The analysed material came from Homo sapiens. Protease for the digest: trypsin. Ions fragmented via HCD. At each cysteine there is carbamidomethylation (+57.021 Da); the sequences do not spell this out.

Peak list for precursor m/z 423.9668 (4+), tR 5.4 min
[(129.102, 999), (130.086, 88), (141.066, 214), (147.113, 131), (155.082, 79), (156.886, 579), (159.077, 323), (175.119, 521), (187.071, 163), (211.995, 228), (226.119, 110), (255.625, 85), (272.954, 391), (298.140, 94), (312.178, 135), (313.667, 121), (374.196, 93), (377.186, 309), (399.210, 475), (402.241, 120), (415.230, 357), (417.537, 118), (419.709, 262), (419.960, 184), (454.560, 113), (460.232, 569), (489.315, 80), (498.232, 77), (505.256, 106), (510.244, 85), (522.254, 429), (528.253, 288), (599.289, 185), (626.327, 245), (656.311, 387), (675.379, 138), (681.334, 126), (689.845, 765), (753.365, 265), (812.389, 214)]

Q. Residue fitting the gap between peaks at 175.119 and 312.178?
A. The step is 137.059; histidine (H) has residue mass 137.059 and matches it.

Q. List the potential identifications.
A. KGEPERDKPGAESHR [99%]

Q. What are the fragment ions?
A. y1 175.119; y2 312.178; y3 399.210; y4 528.253; y5 599.289; y6 656.311; y7 753.365; y7 2+ 377.186; y12 2+ 689.845; y12 3+ 460.232; y14 3+ 522.254; b7 812.389; y4-H2O 510.244; y4-H2O 2+ 255.625; y12-NH3 2+ 681.334; b3-NH3 298.140; parent-NH3 4+ 419.709; PG internal 155.082; GE-CO internal 159.077; GE internal 187.071; PGA internal 226.119; PERD internal 498.232; PERDK internal 626.327; parent-NH3 4+ isotope 419.960

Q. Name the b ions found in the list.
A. b7.